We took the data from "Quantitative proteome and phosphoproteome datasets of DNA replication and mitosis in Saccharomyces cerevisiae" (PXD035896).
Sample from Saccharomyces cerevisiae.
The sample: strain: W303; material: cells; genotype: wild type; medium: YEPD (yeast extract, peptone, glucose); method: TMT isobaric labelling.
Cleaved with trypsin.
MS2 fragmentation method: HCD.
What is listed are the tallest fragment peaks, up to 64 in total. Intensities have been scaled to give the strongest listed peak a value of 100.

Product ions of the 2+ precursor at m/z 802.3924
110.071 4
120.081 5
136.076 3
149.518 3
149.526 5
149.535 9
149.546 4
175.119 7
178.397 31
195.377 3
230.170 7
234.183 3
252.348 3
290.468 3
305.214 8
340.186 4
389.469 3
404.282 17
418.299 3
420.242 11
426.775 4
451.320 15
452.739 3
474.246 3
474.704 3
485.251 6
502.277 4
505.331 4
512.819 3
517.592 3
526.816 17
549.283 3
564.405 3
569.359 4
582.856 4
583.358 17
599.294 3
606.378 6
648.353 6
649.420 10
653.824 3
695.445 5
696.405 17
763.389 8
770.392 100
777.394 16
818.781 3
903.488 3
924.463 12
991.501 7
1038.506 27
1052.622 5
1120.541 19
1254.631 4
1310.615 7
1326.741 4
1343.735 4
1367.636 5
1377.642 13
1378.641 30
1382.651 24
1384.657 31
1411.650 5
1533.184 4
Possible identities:
- [TMTpro]-DEVEFNPFM[Oxidation]R - 90%
Modifications: a TMTpro tag on the N-terminus and oxidation on M9
Molecular formula: C65[13C]7H107N15[15N]2O22S
Mass error: +1.8 ppm
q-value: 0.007
Organism: Saccharomyces cerevisiae
Observed mass: 1602.770 Da
Stretches of unproven order: P7-M9
Marked peaks:
m/z 120.081: imm F
m/z 175.119: y1
m/z 305.214: cleaved tag
m/z 420.242: b1
m/z 502.277: y4-CH4SO
m/z 549.283: b2
m/z 648.353: b3
m/z 763.389: y6-CH4SO
m/z 770.392: parent-CH4SO^2+
m/z 777.394: b4
m/z 924.463: b5
m/z 991.501: y8-CH4SO
m/z 1038.506: b6
m/z 1120.541: y9-CH4SO
m/z 1411.650: b9-H2O